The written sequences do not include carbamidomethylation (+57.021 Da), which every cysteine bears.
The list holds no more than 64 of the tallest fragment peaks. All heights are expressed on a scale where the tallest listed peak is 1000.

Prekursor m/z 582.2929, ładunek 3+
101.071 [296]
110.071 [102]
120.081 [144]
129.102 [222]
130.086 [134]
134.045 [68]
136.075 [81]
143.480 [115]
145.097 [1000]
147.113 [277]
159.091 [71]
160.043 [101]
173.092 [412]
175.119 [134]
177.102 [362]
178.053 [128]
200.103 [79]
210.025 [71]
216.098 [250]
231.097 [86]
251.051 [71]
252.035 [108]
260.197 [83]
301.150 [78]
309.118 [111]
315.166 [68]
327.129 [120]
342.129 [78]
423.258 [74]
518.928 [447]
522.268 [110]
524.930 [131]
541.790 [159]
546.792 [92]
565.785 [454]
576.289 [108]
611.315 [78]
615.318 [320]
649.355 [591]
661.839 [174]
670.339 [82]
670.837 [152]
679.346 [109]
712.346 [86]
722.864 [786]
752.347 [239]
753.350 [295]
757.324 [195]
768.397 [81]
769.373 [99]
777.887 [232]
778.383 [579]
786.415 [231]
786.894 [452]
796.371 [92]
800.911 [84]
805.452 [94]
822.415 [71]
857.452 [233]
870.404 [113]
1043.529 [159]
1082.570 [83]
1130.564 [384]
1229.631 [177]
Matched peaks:
y_1 147.113
y_2 260.197
y_3 423.258
y_5 649.355
y_6 786.415
y_7 857.452
y_8 1043.529
y_8++ 522.268
y_9 1130.564
y_9++ 565.785
y_10 1229.631
y_11++ 679.346
y_12++ 722.864
y_13++ 786.894
y_13+++ 524.930
y_14++ 822.415
b_2 173.092
b_3 301.150
y_1-H2O 129.102
y_1-NH3 130.086
y_6-H2O 768.397
y_11-H2O++ 670.339
y_11-NH3++ 670.837
y_13-H2O++ 777.887
y_13-NH3++ 778.383
b_8-H2O 870.404
a_2 145.097
parent-H2O+++ 576.289
AQ internal 200.103
QS internal 216.098
SQV internal 315.166
Q immonium 101.071
H immonium 110.071
Y immonium 136.075
W immonium 159.091
Leading candidate: TAQSQVSWAHPEYIK
Posterior probability: 99%
Modifications: none; Chemical formula: C79H117N21O24; Theoretical neutral mass: 1743.8580 Da; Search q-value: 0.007; From protein: Zinc finger protein sdc-3 (sdc-3, P34706); Residues: 1965-1979; Organism: Caenorhabditis elegans; Peptide ends: one end was not made by the enzyme; Stretches of unproven order: P11-E12

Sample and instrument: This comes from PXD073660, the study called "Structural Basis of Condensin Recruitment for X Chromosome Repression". Sample origin: Caenorhabditis elegans. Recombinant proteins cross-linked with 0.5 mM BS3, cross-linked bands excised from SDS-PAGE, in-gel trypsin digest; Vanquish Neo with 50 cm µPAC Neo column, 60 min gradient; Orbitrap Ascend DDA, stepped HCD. Recorded for this sample: treatment: BS3 cross-linking; dose: 0.5 mM BS3; extract: in-gel trypsin digest of cross-linked bands. Proteins were proteolysed with trypsin. Acquisition instrument: Orbitrap Ascend.